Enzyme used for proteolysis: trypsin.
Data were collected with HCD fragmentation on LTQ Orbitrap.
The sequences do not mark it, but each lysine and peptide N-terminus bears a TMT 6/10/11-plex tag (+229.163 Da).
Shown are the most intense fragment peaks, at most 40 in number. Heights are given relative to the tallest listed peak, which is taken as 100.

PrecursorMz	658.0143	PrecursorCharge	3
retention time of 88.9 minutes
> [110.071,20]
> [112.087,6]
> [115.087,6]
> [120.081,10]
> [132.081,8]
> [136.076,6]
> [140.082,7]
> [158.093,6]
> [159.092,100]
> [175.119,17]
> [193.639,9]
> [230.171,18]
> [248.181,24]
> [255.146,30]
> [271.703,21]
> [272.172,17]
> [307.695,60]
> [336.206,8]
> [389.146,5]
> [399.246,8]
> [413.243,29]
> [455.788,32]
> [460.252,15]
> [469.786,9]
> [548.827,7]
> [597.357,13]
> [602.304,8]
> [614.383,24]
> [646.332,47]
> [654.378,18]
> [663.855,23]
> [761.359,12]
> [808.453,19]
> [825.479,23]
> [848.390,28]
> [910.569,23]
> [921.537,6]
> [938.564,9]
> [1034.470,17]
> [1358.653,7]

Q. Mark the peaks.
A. 112.087 [imm(R-NH3)] | 158.093 [y_1-NH3] | 159.092 [imm(W)] | 175.119 [y_1] | 193.639 [b_1^2] | 230.171 [tag ion] | 255.146 [y_2-NH3] | 272.172 [y_2] | 307.695 [b_3^2] | 336.206 [b_4^2] | 389.146 [int. WSD] | 413.243 [b_6^2] | 460.252 [y_4] | 469.786 [b_7^2] | 597.357 [b_3-NH3] | 614.383 [b_3] | 646.332 [y_5] | 654.378 [b_4-NH3] | 663.855 [b_10^2] | 761.359 [y_6] | 808.453 [b_6-NH3] | 825.479 [b_6] | 848.390 [y_7] | 910.569 [a_7] | 921.537 [b_7-NH3] | 938.564 [b_7] | 1034.470 [y_8] | 1358.653 [y_12]

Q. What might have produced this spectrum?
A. RLDGPGIWSDWSTPR - confident, 99%

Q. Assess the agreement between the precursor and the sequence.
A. Calculated m/z: 658.0128; error: +2.3 ppm.

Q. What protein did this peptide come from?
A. Leptin receptor (LEPR, P48357), residues 312 to 326.

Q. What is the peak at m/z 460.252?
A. The peak at m/z 460.252 belongs to y_4, i.e. the last 4 residues (STPR), charge 1+.